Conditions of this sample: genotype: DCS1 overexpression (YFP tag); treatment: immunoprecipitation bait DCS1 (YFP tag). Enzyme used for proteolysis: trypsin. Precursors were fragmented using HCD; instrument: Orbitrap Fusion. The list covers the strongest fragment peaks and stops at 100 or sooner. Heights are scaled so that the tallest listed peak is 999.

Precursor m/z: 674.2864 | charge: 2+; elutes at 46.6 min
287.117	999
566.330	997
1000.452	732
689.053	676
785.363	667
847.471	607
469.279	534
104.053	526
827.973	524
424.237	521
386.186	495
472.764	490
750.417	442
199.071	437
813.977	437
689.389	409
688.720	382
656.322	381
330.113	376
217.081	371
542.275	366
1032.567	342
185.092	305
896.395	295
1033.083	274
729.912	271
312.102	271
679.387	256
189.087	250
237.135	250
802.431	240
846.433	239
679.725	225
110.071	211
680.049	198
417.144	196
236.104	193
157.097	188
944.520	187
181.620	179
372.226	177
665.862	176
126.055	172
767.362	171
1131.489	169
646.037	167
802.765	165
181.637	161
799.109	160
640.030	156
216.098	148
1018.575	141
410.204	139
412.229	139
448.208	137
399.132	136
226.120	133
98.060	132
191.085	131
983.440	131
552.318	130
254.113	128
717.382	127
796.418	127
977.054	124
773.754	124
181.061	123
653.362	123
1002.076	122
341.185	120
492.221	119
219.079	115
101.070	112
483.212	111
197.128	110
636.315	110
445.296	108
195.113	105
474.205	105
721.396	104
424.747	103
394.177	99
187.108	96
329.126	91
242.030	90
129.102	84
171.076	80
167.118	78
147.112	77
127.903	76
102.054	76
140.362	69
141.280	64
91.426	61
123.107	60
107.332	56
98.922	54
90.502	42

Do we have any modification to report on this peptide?
No modifications to list.

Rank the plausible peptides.
ESMSQENGVVHM
Confidence: confident
Competing matches: nothing close

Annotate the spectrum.
287.12 → y2
1000.45 → y9
785.36 → y7
104.05 → M immonium
386.19 → y3
199.07 → b2-H2O
656.32 → y6
330.11 → b3-H2O
217.08 → b2
542.28 → y5
896.40 → y8-NH3
189.09 → a2
110.07 → H immonium
417.14 → b4-H2O
1131.49 → y10
448.21 → y8-H2O++
492.22 → y9-NH3++
101.07 → Q immonium
102.05 → a1

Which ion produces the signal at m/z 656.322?
The peak at m/z 656.322 comes from y6, that is, the last 6 residues (NGVVHM), charge 1+.

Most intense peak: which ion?
m/z 287.117 = y2; the last 2 residues (HM), charge 1+.

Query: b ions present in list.
b2.

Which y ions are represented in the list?
y2, y3, y5, y6, y7, y9 and y10.